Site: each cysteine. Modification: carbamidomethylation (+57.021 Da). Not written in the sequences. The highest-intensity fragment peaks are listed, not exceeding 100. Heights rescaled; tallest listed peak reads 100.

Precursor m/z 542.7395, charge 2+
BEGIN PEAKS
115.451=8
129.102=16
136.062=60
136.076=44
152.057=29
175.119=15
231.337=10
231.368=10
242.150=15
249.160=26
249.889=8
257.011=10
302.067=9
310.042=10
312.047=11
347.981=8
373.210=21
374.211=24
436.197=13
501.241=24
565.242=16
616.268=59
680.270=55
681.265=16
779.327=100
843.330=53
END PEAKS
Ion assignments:
- y1 +R, 175.119
- y3 +M(+15.99)N, 436.197
- y4 +E, 565.242
- y5 +D, 680.270
- y6 +Y, 843.330
- b3 +GAI, 242.150
- y4-CH4SO, 501.241
- y5-CH4SO, 616.268
- imm Y, 136.076
Interpretation: GAIYDEM(+15.99)NR
Estimated confidence: almost certain
Modified residues: oxidation on M7
Molecular formula: C44H69N13O17S
Theoretical neutral mass: 1083.4655 Da
Matched intensity: 44%
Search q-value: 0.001
Taxon: Cupriavidus metallidurans
Measured neutral mass: 1083.464 Da
Order not fixed by the main ion series: G1-I3, M7-N8

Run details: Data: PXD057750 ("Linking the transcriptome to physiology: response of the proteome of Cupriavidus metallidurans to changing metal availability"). Sample organism: Cupriavidus metallidurans CH34. Experimental condition: medium: Tris-buffered mineral salt medium with sodium gluconate. The proteins had been digested by trypsin. MS2 spectra: HCD, acquired on Orbitrap Exploris 480.